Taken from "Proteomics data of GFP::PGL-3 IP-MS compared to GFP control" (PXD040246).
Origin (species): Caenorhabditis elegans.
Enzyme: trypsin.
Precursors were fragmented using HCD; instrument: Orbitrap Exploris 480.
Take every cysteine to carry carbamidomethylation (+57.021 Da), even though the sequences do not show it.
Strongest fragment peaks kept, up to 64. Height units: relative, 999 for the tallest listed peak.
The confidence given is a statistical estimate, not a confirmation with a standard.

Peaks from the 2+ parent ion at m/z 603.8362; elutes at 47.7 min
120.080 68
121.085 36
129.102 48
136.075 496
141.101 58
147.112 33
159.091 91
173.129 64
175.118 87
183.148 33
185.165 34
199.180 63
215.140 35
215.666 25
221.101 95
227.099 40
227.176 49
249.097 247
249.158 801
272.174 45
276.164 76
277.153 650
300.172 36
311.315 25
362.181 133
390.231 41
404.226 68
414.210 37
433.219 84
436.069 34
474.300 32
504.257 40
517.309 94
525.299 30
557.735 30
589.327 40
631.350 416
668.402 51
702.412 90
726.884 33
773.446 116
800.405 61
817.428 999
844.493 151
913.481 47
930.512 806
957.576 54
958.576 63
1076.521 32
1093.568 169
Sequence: IYIWNLQTR
Assignment confidence: 99%
PTMs: none
Chemical formula: C57H87N15O14
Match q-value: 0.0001
From protein: WD repeat-containing protein wdr-5.1 (wdr-5.1, Q17963)
Residues: 325-333
Neutral mass: 1205.658 Da
Annotation:
- y6, 817.428
- y7, 930.512
- a2, 249.158
- b2, 277.153
- imm(Y), 136.075
- y5, 631.350
- y8, 1093.568
- y4, 517.309
- imm(W), 159.091
- y1, 175.118
- y2, 276.164
- y3, 404.226
- y6-NH3, 800.405
- b7-H2O, 913.481
- internal IW-CO, 272.174
- internal IWN, 414.210
- internal IW, 300.172